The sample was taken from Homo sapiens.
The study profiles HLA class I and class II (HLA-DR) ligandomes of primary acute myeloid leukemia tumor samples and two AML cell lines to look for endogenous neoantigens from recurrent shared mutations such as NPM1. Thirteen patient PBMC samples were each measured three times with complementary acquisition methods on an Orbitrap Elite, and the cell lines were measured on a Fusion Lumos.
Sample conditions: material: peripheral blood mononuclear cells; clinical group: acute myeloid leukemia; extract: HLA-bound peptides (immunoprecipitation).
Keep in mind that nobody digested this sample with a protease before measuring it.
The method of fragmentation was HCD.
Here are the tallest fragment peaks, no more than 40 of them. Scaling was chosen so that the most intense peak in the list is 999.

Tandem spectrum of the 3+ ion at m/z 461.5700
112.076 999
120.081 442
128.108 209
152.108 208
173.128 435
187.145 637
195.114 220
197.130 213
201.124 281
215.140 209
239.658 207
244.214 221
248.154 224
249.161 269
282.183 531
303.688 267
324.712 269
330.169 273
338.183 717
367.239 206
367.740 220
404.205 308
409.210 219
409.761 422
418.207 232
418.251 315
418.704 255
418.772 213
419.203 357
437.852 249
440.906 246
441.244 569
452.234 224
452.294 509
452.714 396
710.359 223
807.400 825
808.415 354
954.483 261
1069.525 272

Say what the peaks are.
120.081 imm. F, 173.128 a2, 201.124 b2, 330.169 int(TLD), 338.183 y2, 404.205 y6^2+, 710.359 y5, 807.400 y6, 954.483 y7

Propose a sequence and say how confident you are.
VTLDFPKEDYR
Estimated confidence: firm, 99%

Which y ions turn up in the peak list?
y2, y5, y6 and y7.